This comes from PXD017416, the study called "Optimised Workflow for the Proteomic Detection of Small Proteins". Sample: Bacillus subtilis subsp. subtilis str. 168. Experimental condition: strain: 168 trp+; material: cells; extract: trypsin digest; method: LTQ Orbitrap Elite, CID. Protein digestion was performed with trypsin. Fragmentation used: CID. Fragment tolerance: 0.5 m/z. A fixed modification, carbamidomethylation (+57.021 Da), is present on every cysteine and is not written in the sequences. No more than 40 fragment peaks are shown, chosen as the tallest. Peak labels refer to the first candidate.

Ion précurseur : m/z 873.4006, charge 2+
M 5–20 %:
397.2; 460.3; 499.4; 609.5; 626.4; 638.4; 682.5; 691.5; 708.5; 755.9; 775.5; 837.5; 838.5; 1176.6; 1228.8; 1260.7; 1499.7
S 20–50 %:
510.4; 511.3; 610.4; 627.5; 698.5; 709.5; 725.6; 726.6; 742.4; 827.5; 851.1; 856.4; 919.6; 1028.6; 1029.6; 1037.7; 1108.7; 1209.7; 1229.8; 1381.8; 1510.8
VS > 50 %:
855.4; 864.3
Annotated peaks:
- 638.4: y6
- 691.5: b12²⁺ or y7-H2O
- 709.5: y7
- 742.4: y13²⁺
- 827.5: b6
- 864.3: precursor-H2O²⁺
- 919.6: y9
- 1037.7: b8
- 1108.7: b9
- 1176.6: y11
- 1209.7: b10
- 1381.8: b12
- 1510.8: b13
First choice: YVFCEKPLATTAEGC
Estimated confidence: confident, 99%
Modified residues: only the fixed ones
Molecular formula: C76H116N18O25S2
Calculated monoisotopic mass: 1744.7800 Da
Mass error: +3.8 ppm
Intensity explained: 36%
Organism: Bacillus subtilis
Measured neutral mass: 1744.787 Da